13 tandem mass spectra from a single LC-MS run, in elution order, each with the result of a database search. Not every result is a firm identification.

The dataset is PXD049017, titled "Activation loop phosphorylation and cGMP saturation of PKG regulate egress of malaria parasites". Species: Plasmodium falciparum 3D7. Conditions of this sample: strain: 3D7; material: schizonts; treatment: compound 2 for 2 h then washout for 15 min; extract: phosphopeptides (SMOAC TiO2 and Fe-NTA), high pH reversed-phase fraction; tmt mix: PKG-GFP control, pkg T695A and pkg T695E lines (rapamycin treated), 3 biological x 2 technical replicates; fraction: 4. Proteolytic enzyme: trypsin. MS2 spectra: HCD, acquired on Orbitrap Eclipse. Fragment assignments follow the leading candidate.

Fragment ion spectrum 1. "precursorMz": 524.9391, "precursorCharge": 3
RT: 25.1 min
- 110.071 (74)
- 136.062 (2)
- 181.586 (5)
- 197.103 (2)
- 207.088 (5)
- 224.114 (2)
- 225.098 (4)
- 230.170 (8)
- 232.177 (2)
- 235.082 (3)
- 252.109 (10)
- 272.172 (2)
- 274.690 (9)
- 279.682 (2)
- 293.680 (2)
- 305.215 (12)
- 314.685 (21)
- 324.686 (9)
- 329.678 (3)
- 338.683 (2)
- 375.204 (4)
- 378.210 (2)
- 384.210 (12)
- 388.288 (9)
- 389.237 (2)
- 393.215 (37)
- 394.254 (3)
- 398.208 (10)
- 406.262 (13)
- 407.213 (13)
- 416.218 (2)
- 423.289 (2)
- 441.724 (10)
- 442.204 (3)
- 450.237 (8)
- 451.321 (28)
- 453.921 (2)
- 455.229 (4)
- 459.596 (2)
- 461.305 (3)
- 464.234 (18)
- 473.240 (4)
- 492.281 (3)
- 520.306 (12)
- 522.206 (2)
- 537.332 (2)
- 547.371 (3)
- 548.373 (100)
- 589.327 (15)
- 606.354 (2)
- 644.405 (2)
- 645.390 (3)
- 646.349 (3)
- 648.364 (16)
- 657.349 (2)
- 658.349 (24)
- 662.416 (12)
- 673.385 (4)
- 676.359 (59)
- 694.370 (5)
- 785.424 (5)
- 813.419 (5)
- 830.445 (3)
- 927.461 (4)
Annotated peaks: 548.37 (y2); 110.07 (imm(H)); 676.36 (b4-H3PO4); 451.32 (y1); 464.23 (b6-H3PO4^2+); 589.33 (b3-H3PO4); 407.21 (b5-H3PO4^2+); 406.26 (b1); 520.31 (b2); 305.22 (cleaved tag); 662.42 (y3); 252.11 (int(HN)); 274.69 (y2^2+); 207.09 (int(SH-H2O)); 813.42 (b5-H3PO4); 927.46 (b6-H3PO4); 225.10 (int(SH)); 645.39 (y3-NH3); 492.28 (prec-H3PO4^3+); 644.41 (y3-H2O); 197.10 (int(SH-CO)); 224.11 (int(HN-CO))
Candidate: [+304.2071]-TNS[+79.9663]SHNPK[+304.2071] - high or [+304.2071]-TNSS[+79.9663]HNPK[+304.2071] - very low
The peaks do not settle the modification site.

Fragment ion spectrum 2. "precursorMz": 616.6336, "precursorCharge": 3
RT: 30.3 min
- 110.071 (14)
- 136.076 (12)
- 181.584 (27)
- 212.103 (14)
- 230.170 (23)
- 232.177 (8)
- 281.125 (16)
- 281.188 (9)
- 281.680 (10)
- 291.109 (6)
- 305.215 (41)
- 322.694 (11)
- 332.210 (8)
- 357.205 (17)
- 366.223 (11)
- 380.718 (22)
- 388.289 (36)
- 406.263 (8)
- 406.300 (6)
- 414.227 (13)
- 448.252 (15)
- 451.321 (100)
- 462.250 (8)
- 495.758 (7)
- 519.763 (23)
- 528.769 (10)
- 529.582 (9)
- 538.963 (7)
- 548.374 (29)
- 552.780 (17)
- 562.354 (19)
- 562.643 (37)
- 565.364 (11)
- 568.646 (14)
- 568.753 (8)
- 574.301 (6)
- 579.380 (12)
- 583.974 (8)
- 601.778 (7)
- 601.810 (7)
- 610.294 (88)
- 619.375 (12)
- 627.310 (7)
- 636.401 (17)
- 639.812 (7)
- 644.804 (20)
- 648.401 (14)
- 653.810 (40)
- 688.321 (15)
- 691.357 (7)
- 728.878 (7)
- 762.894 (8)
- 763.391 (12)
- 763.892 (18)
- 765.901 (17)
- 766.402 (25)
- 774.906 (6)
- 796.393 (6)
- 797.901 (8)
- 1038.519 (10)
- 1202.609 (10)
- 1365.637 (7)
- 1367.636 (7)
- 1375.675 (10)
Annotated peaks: 451.32 (y1); 305.22 (cleaved tag); 519.76 (b6-H3PO4^2+); 380.72 (b4-H3PO4^2+); 648.40 (y3-CH4SO); 136.08 (imm(Y)); 565.36 (y2); 1038.52 (b6-H3PO4); 406.26 (b1); 568.75 (b6^2+); 462.25 (b5-H3PO4^2+); 583.97 (prec-H3PO4^3+)
Candidate: [+304.2071]-TRES[+79.9663]YDM[+15.9949]NK[+304.2071] - very high

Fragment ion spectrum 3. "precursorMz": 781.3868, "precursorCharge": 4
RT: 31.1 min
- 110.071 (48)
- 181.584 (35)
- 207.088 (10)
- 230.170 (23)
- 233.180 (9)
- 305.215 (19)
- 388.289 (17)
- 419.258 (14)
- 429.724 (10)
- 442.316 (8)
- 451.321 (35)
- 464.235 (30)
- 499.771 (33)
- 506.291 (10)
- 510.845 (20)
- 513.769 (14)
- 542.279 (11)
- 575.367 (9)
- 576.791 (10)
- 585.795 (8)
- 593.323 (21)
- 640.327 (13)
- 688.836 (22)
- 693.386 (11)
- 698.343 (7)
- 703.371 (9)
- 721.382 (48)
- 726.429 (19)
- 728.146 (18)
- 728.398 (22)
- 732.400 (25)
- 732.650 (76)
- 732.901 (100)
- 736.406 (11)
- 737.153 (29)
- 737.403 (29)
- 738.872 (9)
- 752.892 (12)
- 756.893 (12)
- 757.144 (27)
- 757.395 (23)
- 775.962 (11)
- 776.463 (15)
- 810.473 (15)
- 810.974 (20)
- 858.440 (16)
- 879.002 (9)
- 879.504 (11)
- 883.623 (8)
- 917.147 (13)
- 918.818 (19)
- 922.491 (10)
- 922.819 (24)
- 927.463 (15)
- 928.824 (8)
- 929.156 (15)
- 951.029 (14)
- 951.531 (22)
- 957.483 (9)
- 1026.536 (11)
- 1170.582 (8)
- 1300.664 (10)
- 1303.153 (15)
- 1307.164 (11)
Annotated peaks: 110.07 (imm(H)); 721.38 (b4); 451.32 (y1); 464.24 (b6-H3PO4^2+); 757.14 (prec-H3PO4^4+ iso1); 757.40 (prec-H3PO4^4+ iso2); 951.53 (y12-H3PO4^2+ iso1); 593.32 (b3); 810.97 (y9-H3PO4^2+ iso1); 510.85 (y3^2+); 726.43 (y7^2+); 305.22 (cleaved tag); 858.44 (b5); 776.46 (y8^2+ iso1); 810.47 (y9-H3PO4^2+); 927.46 (b6-H3PO4); 419.26 (b1); 951.03 (y12-H3PO4^2+); 513.77 (b7-H3PO4^2+); 756.89 (prec-H3PO4^4+); 693.39 (a4); 542.28 (b8-H3PO4^2+); 1026.54 (b7-H3PO4); 879.50 (y10-H3PO4^2+ iso1); 775.96 (y8^2+); 506.29 (b2); 429.72 (b5^2+); 879.00 (y10-H3PO4^2+); 703.37 (b4-H2O); 575.37 (y4^2+); 585.80 (b9-H3PO4^2+); 442.32 (y2^2+); 883.62 (y2); 1170.58 (b9-H3PO4)
Candidate: [+304.2071]-NSSQHS[+79.9663]VGSHS[+79.9663]VSSQEHK[+304.2071]K[+304.2071] - high

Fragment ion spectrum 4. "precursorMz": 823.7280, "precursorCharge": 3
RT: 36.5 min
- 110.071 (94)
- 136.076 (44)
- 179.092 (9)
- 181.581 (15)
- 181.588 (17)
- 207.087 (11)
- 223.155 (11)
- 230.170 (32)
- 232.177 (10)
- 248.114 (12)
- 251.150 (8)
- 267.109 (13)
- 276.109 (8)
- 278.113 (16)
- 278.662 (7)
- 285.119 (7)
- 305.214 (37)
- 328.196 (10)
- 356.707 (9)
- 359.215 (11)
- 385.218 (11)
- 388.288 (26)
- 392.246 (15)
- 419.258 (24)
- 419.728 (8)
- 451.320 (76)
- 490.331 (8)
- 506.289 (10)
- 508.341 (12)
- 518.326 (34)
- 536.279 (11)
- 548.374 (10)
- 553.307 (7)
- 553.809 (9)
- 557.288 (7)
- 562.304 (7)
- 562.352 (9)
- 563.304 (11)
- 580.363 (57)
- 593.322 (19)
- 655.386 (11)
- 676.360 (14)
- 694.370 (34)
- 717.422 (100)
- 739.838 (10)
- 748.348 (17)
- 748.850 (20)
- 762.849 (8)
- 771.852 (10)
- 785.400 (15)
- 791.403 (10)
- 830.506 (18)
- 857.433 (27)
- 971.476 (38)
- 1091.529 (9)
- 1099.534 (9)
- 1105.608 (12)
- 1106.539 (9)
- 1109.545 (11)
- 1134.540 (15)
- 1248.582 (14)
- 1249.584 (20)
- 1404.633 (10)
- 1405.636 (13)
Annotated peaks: 717.42 (y3); 110.07 (imm(H)); 451.32 (y1); 580.36 (y2); 136.08 (imm(Y)); 971.48 (b6); 305.21 (cleaved tag); 694.37 (b4); 857.43 (b5); 1249.58 (b8 iso1); 593.32 (b3); 830.51 (y4); 278.11 (int(YN)); 392.25 (b1); 1134.54 (b7); 676.36 (b4-H2O); 1248.58 (b8); 267.11 (int(HE)); 1405.64 (b10-H3PO4 iso1); 223.16 (int(HI-CO)); 359.22 (y3^2+); 1404.63 (b10-H3PO4); 506.29 (b2); 1106.54 (a7); 562.35 (y2-H2O); 251.15 (int(HI))
Candidate: [+304.2071]-SNSTYNYNSS[+79.9663]HIHEK[+304.2071] - low or [+304.2071]-SNSTYNYNS[+79.9663]SHIHEK[+304.2071] - low
The peaks do not settle the modification site.

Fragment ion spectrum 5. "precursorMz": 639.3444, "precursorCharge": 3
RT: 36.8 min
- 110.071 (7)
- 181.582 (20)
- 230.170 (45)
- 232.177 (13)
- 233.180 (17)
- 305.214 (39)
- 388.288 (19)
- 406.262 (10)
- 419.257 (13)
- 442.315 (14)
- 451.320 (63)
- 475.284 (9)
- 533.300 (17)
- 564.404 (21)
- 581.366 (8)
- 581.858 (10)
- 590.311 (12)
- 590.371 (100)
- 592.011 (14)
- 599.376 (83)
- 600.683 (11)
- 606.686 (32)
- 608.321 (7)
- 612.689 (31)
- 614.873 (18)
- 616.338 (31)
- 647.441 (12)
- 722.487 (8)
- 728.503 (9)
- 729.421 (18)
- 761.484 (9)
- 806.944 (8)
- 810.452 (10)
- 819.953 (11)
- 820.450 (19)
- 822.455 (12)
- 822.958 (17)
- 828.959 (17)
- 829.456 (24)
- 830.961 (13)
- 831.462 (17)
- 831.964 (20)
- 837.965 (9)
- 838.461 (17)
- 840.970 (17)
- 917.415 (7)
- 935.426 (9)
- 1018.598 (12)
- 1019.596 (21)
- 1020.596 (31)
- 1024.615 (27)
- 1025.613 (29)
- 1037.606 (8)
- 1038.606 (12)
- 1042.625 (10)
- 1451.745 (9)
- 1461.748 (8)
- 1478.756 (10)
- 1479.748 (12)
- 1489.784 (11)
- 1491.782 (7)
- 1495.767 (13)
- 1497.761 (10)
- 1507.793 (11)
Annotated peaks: 451.32 (y1); 305.21 (cleaved tag); 606.69 (prec-H3PO4^3+); 614.87 (y5^2+); 442.32 (y2^2+); 590.31 (b3-H3PO4); 406.26 (b1); 475.28 (b2-H3PO4); 935.43 (b6-H3PO4)
Candidate: [+304.2071]-TS[+79.9663]DTEDK[+304.2071]K[+304.2071] - moderate or [+304.2071]-TSDT[+79.9663]EDK[+304.2071]K[+304.2071] - very low
The peaks do not settle the modification site.

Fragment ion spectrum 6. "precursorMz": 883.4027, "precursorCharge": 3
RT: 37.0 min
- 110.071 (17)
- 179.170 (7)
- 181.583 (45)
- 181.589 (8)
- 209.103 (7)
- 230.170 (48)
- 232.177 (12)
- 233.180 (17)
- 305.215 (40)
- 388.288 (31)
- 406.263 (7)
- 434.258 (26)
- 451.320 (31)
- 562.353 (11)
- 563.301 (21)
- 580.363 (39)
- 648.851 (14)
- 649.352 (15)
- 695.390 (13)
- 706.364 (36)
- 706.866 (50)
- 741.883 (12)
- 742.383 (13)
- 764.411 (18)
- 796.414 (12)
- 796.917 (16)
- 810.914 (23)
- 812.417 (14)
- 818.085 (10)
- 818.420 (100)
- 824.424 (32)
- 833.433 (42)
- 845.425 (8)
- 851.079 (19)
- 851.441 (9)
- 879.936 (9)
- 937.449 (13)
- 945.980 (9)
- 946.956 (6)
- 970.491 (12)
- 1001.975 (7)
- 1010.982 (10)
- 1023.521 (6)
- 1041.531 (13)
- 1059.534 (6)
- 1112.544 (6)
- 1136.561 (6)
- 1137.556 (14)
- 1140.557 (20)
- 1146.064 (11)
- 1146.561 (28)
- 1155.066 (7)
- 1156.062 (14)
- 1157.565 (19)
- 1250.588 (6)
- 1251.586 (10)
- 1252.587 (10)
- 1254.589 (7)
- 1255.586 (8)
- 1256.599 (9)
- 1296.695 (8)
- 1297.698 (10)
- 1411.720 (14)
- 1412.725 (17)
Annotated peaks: 706.87 (b7^2+ iso1); 305.22 (cleaved tag); 580.36 (y2); 706.36 (b7^2+); 451.32 (y1); 434.26 (b1); 563.30 (b2); 764.41 (y4-H3PO4); 110.07 (imm(H)); 1412.73 (b7 iso1); 649.35 (b6^2+ iso1); 648.85 (b6^2+); 1411.72 (b7); 742.38 (b8^2+ iso1); 695.39 (y3); 741.88 (b8^2+); 562.35 (y2-H2O); 1297.70 (b6 iso1); 1296.70 (b6); 406.26 (a1)
Candidate: [+304.2071]-EEGK[+304.2071]EDDAHS[+79.9663]S[+79.9663]DEK[+304.2071] - very high

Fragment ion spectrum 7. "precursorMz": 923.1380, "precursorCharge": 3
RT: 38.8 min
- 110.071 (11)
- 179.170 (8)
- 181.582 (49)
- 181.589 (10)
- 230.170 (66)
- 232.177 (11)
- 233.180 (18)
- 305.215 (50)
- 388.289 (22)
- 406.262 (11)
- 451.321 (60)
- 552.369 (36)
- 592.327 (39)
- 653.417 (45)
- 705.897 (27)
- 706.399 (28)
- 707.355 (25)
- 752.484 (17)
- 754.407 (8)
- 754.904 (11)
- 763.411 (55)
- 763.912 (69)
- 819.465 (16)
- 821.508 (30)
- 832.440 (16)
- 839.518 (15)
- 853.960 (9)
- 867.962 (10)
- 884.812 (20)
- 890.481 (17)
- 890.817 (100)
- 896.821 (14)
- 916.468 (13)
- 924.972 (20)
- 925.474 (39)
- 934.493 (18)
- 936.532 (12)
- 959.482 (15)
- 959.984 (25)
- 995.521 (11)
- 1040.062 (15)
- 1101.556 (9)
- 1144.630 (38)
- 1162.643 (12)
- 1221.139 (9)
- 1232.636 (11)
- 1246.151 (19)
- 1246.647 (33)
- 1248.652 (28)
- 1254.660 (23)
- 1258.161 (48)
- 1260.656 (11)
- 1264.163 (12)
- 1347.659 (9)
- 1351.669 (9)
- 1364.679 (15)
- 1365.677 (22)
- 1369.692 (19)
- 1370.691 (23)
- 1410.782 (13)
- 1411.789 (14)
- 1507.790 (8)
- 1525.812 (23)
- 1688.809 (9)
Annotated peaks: 763.91 (b8^2+ iso1); 451.32 (y1); 763.41 (b8^2+); 305.22 (cleaved tag); 653.42 (y3); 592.33 (b3); 925.47 (b11^2+ iso1); 1144.63 (y8-H3PO4); 552.37 (y2); 821.51 (y5-H3PO4); 706.40 (b7^2+ iso1); 705.90 (b7^2+); 959.98 (b12-H3PO4^2+ iso1); 707.36 (b4); 1525.81 (b8); 924.97 (b11^2+); 890.48 (prec-H3PO4^3+); 752.48 (y4); 819.47 (int(DDRK[+304.2071])); 959.48 (b12-H3PO4^2+); 1411.79 (b7 iso1); 1410.78 (b7); 936.53 (y6-H3PO4); 406.26 (b1); 754.90 (b8-NH3^2+); 110.07 (imm(H)); 754.41 (b8-H2O^2+); 1507.79 (b8-H2O)
Candidate: [+304.2071]-TADDRK[+304.2071]DDHADS[+79.9663]VTTK[+304.2071] - very high

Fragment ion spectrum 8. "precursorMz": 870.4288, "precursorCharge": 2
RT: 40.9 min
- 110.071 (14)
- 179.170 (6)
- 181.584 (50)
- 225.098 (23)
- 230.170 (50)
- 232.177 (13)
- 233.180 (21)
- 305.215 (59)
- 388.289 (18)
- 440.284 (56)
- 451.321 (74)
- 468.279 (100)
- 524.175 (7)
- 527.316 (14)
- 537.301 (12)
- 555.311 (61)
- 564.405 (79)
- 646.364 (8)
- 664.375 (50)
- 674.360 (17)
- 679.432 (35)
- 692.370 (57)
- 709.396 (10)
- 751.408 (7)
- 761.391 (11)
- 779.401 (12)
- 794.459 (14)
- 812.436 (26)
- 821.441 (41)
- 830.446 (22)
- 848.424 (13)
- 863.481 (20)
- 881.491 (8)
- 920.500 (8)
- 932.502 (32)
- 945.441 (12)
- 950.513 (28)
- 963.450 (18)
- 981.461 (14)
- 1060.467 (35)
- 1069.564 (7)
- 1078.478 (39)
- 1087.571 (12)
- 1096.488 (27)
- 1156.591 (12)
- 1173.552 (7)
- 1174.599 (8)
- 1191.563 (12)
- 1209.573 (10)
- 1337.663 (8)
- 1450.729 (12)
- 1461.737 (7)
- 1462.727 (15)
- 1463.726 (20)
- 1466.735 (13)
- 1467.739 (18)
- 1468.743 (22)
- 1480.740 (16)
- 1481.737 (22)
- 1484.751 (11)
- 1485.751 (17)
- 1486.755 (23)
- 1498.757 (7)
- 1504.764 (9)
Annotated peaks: 468.28 (b1); 564.41 (y2); 451.32 (y1); 555.31 (b2); 305.22 (cleaved tag); 692.37 (b3); 440.28 (a1); 664.38 (a3); 821.44 (prec-H3PO4^2+); 1078.48 (b7-H3PO4); 679.43 (y3); 950.51 (y6-H3PO4); 225.10 (int(SH)); 863.48 (y5-H3PO4); 963.45 (b6-H3PO4); 674.36 (b3-H2O); 794.46 (y4); 110.07 (imm(H)); 527.32 (a2); 848.42 (b5-H3PO4); 779.40 (b4); 1191.56 (b8-H3PO4); 1087.57 (y7-H3PO4); 537.30 (b2-H2O); 761.39 (b4-H2O); 1174.60 (y8-H3PO4); 751.41 (a4)
Candidate: [+304.2071]-YSHSS[+79.9663]DDIK[+304.2071] - high

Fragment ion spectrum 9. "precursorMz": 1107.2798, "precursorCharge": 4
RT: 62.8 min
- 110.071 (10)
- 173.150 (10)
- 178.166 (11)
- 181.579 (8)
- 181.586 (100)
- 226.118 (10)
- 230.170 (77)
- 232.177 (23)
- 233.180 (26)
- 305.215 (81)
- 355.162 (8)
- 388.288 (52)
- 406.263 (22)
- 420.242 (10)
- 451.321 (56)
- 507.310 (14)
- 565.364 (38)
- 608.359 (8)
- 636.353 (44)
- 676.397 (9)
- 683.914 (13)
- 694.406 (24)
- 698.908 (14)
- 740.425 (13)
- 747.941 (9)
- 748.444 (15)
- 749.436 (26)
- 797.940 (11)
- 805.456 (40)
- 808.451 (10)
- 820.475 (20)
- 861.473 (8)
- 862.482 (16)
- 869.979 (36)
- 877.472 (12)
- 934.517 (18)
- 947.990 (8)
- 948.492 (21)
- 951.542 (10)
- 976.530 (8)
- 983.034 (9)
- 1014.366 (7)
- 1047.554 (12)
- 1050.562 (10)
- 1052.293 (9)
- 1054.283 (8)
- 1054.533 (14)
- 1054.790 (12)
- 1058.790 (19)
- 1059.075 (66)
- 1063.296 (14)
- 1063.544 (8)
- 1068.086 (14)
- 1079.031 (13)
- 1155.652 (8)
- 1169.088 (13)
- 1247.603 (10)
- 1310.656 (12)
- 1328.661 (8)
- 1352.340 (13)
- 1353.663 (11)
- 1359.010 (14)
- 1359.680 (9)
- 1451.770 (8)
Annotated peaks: 305.22 (cleaved tag); 451.32 (y1); 636.35 (b3); 805.46 (b9^2+); 565.36 (y2); 869.98 (b10^2+); 749.44 (b4); 694.41 (y3); 406.26 (b1); 820.48 (b5); 934.52 (b6); 748.44 (b8^2+ iso1); 507.31 (b2); 698.91 (y7-H3PO4^2+); 683.91 (b7^2+); 877.47 (y5-H3PO4); 808.45 (y4); 676.40 (y3-H2O); 747.94 (b8^2+); 608.36 (a3); 355.16 (int(EPQ)); 861.47 (b10-NH3^2+)
Candidate: [+304.2071]-TTELANK[+304.2071]QDEPQEENGNEDT[+79.9663]SK[+304.2071]S[+79.9663]NENK[+304.2071] - high or [+304.2071]-TTELANK[+304.2071]QDEPQEENGNEDTS[+79.9663]K[+304.2071]S[+79.9663]NENK[+304.2071] - very low or [+304.2071]-TTELANK[+304.2071]QDEPQEENGNEDT[+79.9663]S[+79.9663]K[+304.2071]SNENK[+304.2071] - very low
The peaks do not settle the modification site.

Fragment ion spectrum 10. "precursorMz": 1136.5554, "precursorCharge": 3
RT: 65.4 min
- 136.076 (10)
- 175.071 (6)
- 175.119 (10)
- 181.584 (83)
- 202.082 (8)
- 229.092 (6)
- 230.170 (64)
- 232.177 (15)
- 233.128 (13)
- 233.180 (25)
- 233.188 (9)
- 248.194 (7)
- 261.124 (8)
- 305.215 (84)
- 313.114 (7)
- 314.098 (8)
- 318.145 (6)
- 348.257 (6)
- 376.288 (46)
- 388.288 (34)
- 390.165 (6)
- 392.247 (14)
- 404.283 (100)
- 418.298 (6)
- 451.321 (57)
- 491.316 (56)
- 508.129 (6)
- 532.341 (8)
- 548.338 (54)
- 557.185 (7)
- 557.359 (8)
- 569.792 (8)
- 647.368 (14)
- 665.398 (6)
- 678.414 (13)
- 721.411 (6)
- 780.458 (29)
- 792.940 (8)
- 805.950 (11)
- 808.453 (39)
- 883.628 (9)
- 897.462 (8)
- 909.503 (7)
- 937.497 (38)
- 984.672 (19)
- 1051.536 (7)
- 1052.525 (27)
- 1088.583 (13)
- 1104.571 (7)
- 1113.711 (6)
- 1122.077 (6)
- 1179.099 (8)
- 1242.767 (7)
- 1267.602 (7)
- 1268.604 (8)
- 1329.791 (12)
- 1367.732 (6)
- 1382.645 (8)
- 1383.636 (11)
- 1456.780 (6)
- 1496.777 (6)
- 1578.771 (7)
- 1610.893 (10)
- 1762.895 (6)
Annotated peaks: 404.28 (b1); 305.22 (cleaved tag); 451.32 (y1); 491.32 (b2); 548.34 (b3); 376.29 (a1); 808.45 (b5); 937.50 (b6); 780.46 (a5); 984.67 (y3); 233.13 (int(PY-CO)); 1329.79 (y6); 136.08 (imm(Y)); 883.63 (y2); 557.36 (y4^2+); 202.08 (int(NS)); 261.12 (int(PY)); 909.50 (a6); 1051.54 (b7); 1242.77 (y5); 390.17 (int(PYE)); 318.15 (int(GPY)); 1113.71 (y4); 665.40 (y6^2+); 721.41 (y7-NH3^2+)
Candidate: [+304.2071]-VSGPYENSENS[+79.9663]NVTSESEETK[+304.2071]K[+304.2071] - very low or [+304.2071]-VSGPYENSENSNVTS[+79.9663]ESEETK[+304.2071]K[+304.2071] - very low or [+304.2071]-VSGPYENSENSNVT[+79.9663]SESEETK[+304.2071]K[+304.2071] - very low or [+304.2071]-VSGPYENS[+79.9663]ENSNVTSESEETK[+304.2071]K[+304.2071] - very low
The peaks do not settle the modification site.

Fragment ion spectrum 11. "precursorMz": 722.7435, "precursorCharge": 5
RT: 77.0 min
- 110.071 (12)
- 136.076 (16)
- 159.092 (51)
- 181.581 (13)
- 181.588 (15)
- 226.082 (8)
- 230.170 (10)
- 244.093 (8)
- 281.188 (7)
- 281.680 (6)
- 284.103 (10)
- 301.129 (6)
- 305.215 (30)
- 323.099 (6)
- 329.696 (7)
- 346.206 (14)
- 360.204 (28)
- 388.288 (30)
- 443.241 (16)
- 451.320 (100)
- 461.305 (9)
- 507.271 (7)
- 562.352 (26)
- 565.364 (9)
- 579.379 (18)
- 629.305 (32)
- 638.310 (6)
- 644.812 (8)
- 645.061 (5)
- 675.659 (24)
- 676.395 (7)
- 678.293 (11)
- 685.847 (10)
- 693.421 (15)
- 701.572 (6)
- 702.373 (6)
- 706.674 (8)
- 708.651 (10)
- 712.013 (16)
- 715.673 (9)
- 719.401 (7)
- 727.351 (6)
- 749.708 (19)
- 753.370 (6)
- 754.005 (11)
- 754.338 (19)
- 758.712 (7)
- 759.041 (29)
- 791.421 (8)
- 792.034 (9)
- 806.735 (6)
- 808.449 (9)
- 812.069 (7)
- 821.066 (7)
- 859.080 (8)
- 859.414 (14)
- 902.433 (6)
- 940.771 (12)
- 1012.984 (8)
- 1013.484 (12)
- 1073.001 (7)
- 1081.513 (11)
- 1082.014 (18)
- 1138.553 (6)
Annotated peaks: 451.32 (y1); 159.09 (imm(W)); 629.31 (b8-H3PO4^2+); 305.22 (cleaved tag); 360.20 (b3^2+); 754.34 (b15^3+ iso1); 1082.01 (b15-H3PO4^2+ iso1); 579.38 (y2); 443.24 (b5-H3PO4^2+); 136.08 (imm(Y)); 693.42 (y3); 110.07 (imm(H)); 1013.48 (b14-H3PO4^2+ iso1); 1081.51 (b15-H3PO4^2+); 754.01 (b15^3+); 678.29 (b8^2+); 685.85 (b9-H3PO4^2+); 808.45 (y4); 1012.98 (b14-H3PO4^2+); 244.09 (int(NE)); 226.08 (int(NE-H2O)); 791.42 (y4-NH3); 719.40 (b3); 507.27 (b6-H3PO4^2+); 676.40 (y3-NH3); 702.37 (b3-NH3); 281.68 (y2-NH3^2+); 301.13 (int(WN))
Candidate: [+304.2071]-REEPS[+79.9663]QEDLYGYRDHIWNEDNQK[+304.2071] - very high

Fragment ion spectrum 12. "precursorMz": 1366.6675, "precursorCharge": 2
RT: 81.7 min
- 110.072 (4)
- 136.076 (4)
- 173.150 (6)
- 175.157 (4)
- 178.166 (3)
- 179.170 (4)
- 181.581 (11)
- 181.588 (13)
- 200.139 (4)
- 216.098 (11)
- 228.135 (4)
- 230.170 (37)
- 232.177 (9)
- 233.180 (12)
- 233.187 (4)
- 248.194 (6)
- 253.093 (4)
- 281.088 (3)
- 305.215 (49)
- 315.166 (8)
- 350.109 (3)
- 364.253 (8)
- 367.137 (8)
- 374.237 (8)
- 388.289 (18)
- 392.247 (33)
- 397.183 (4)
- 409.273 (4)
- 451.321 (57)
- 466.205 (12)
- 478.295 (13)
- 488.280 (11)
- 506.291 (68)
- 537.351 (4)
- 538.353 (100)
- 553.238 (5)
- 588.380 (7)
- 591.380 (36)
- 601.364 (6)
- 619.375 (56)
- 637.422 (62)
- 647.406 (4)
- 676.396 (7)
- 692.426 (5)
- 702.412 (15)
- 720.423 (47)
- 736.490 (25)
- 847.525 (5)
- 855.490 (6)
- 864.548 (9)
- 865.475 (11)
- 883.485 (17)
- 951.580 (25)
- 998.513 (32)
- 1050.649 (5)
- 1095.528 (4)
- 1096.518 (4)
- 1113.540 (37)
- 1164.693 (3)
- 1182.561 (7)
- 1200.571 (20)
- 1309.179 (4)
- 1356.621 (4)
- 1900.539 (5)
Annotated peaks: 538.35 (y2); 506.29 (b2); 637.42 (y3); 451.32 (y1); 619.38 (b3); 305.22 (cleaved tag); 720.42 (b4); 1113.54 (b7); 591.38 (a3); 392.25 (b1); 998.51 (b6); 736.49 (y4); 951.58 (y6); 1200.57 (b8); 883.49 (b5); 702.41 (b4-H2O); 478.30 (a2); 216.10 (int(SQ)); 865.48 (b5-H2O); 488.28 (b2-H2O); 864.55 (y5); 315.17 (int(VSQ)); 364.25 (a1); 1182.56 (b8-H2O); 601.36 (b3-H2O); 855.49 (a5); 1050.65 (y7); 692.43 (a4); 847.53 (y5-NH3); 228.14 (int(NI)); 200.14 (int(NI-CO)); 1095.53 (b7-H2O); 1096.52 (b7-NH3); 1356.62 (b10-H3PO4); 136.08 (imm(Y)); 1164.69 (y8)
Candidate: [+304.2071]-SNITYDDSSS[+79.9663]NNVSQVVSK[+304.2071] - low or [+304.2071]-SNITYDDSS[+79.9663]SNNVSQVVSK[+304.2071] - low
The peaks do not settle the modification site.

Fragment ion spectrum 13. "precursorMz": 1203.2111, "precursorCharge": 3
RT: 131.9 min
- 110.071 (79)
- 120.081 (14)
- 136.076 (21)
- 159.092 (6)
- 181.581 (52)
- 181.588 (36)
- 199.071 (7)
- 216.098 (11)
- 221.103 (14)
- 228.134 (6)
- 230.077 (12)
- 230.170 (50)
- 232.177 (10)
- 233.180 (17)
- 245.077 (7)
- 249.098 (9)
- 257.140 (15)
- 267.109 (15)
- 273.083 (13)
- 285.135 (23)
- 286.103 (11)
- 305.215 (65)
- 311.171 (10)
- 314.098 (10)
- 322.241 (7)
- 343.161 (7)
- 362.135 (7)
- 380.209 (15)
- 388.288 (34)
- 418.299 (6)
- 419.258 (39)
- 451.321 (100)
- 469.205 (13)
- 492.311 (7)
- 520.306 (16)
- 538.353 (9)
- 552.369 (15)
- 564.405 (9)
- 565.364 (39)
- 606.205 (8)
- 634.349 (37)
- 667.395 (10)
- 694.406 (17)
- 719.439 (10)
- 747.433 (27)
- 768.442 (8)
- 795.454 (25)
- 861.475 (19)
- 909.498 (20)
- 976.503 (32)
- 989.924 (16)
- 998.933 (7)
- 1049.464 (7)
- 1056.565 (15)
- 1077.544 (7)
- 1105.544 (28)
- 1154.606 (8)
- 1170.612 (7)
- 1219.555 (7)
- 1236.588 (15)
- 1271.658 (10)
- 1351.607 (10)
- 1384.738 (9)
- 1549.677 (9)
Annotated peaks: 451.32 (y1); 110.07 (imm(H)); 305.22 (cleaved tag); 565.36 (y2); 419.26 (b1); 634.35 (b3); 976.50 (b6); 1105.54 (b7); 747.43 (b4); 795.45 (y4); 285.14 (int(HF)); 136.08 (imm(Y)); 909.50 (y5); 861.48 (b5); 694.41 (y3); 520.31 (b2); 989.92 (b14-H3PO4^2+); 257.14 (int(HF-CO)); 1236.59 (b8); 267.11 (int(EH)); 1056.57 (y6); 120.08 (imm(F)); 230.08 (int(ND)); 216.10 (int(TN)); 719.44 (a4); 1351.61 (b9); 1271.66 (y8); 249.10 (int(EH-H2O)); 1549.68 (b11-H3PO4); 1384.74 (y9); 245.08 (int(DE)); 1077.54 (a7); 1219.56 (b8-NH3); 1170.61 (y7); 343.16 (int(LND)); 492.31 (a2); 228.13 (int(NL))
Candidate: [+304.2071]-NTNLNDEMDS[+79.9663]EYEHFLTNFNTENK[+304.2071] - high